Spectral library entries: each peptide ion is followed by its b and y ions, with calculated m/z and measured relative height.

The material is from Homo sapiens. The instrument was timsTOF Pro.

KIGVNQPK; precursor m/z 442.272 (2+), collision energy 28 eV
244.166/657 "y2"
398.276/1000 "b4"
486.267/913 "y4"
512.319/387 "b5"
585.336/474 "y5"
642.357/861 "y6"
755.441/445 "y7"

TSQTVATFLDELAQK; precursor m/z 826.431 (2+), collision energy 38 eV
275.171/741 "y2"
317.146/543 "b3"
346.208/1000 "y3"
418.193/360 "b4"
459.293/325 "y4"
517.262/492 "b5"
588.299/447 "b6"
689.346/279 "b7"
703.362/523 "y6"
816.446/320 "y7"
963.515/305 "y8"
1064.562/320 "y9"
1135.599/264 "y10"
1335.715/604 "y12"

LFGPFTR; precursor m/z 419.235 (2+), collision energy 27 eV
318.181/384 "b3"
423.235/329 "y3"
520.288/297 "y4"
577.309/1000 "y5"
724.378/235 "y6"

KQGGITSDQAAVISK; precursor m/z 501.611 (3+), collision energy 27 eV
257.161/269 "b2"
347.229/86 "y3"
358.719/220 "y7^2"
371.204/404 "b4"
394.201/388 "b8^2"
446.297/151 "y4"
458.230/522 "b9^2"
484.288/420 "b5"
517.334/192 "y5"
585.336/1000 "b6"
588.372/396 "y6"
672.367/404 "b7"
716.430/233 "y7"
787.394/351 "b8"
831.457/335 "y8"
915.453/261 "b9"
918.489/139 "y9"

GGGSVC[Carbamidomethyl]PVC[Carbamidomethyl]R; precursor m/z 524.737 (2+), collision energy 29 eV
259.104/282 "b4"
335.150/416 "y2"
358.172/119 "b5"
531.271/655 "y4"
691.301/1000 "y5"
714.324/201 "b8"
790.370/228 "y6"
877.402/302 "y7"
934.423/157 "y8"

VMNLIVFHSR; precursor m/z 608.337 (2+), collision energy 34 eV
231.116/786 "b2"
345.159/881 "b3"
399.210/512 "y3"
458.243/357 "b4"
546.278/774 "y4"
571.327/577 "b5"
645.347/1000 "y5"
670.396/560 "b6"
758.431/631 "y6"
871.515/440 "y7"
985.558/696 "y8"
1116.598/71 "y9"

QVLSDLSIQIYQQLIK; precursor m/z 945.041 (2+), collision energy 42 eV
341.218/869 "b3"
373.281/495 "y3"
428.250/344 "b4"
501.340/359 "y4"
543.277/611 "b5"
629.398/1000 "y5"
656.361/490 "b6"
743.393/419 "b7"
792.461/333 "y6"
856.477/374 "b8"
905.545/232 "y7"
984.536/96 "b9"
1033.604/323 "y8"
1097.620/303 "b10"
1146.688/217 "y9"
1233.720/242 "y10"
1461.831/187 "y12"
1548.863/237 "y13"
1661.947/45 "y14"

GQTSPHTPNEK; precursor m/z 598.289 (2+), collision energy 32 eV
276.155/837 "y2"
390.198/1000 "y3"
487.251/714 "y4"
588.299/847 "y5"
709.326/816 "b7"
725.358/888 "y6"
822.410/765 "y7"
909.442/694 "y8"
1010.490/898 "y9"

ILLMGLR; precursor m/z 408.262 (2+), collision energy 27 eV
345.224/467 "y3"
476.265/533 "y4"
528.321/378 "b5"
589.349/1000 "y5"
702.433/715 "y6"

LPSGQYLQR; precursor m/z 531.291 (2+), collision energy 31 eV
355.198/620 "b4"
416.262/581 "y3"
579.325/708 "y4"
646.320/454 "b6"
707.383/566 "y5"
764.405/395 "y6"
851.437/1000 "y7"
948.490/458 "y8"

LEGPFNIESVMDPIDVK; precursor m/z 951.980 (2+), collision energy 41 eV
361.208/323 "y3"
397.208/431 "b4"
474.292/284 "y4"
571.345/407 "y5"
686.372/1000 "y6"
771.404/181 "b7"
817.412/211 "y7"
1003.513/304 "y9"
1132.555/579 "y10"
1245.640/471 "y11"
1332.614/323 "b12"
1603.804/167 "y14"
1657.778/358 "b15"

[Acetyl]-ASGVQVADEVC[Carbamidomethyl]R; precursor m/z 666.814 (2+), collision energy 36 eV
201.087/45 "b2"
258.108/182 "b3"
335.150/222 "y2"
357.177/149 "b4"
434.218/115 "y3"
485.235/78 "b5"
563.261/246 "y4"
584.304/28 "b6"
655.341/64 "b7"
678.288/345 "y5"
749.325/1000 "y6"
848.393/223 "y7"
899.411/45 "b9"
976.452/570 "y8"
1075.520/100 "y9"
1132.542/30 "y10"
1219.574/41 "y11"